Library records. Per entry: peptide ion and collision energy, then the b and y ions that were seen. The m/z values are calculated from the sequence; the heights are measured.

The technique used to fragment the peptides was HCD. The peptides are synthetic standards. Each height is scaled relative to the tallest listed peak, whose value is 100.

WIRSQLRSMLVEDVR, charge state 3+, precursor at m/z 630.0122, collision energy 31
175.119 7 y(1)
274.187 90 y(2)
470.777 2 b(7)^2
617.325 2 y(5)
750.411 3 b(12)^2
807.925 100 b(13)^2

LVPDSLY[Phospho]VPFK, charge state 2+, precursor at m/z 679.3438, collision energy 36
147.113 20 y(1)
213.160 9 b(2)
294.181 12 y(2)
391.234 100 y(3)
490.302 16 y(4)
573.268 16 y(9)^2
733.332 27 y(5)
846.416 14 y(6)
933.448 47 y(7)
1048.475 42 y(8)
1145.528 10 y(9)

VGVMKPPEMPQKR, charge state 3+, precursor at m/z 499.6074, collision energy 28
157.097 15 b(2)
175.119 4 y(1)
256.166 10 b(3)
264.666 17 y(4)^2
330.187 22 y(5)^2
387.206 2 b(4)
419.728 4 b(8)^2
431.272 3 y(3)
443.234 5 y(7)^2
485.248 2 b(9)^2
491.761 92 y(8)^2
515.301 2 b(5)
528.325 35 y(4)
555.808 23 y(9)^2
621.328 30 y(10)^2
659.366 6 y(5)
670.862 23 y(11)^2
699.373 100 y(12)^2
838.449 15 b(8)
885.461 6 y(7)
969.490 4 b(9)
982.514 38 y(8)

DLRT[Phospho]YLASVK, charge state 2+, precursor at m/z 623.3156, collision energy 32
147.113 89 y(1)
229.118 5 b(2)
246.181 29 y(2)
333.213 30 y(3)
385.219 12 b(3)
404.250 25 y(4)
500.729 8 b(8)^2
509.260 10 y(8)^2
565.802 100 y(9)^2
680.398 16 y(6)
842.381 36 b(6)
913.418 32 b(7)
1000.450 19 b(8)
1099.518 9 b(9)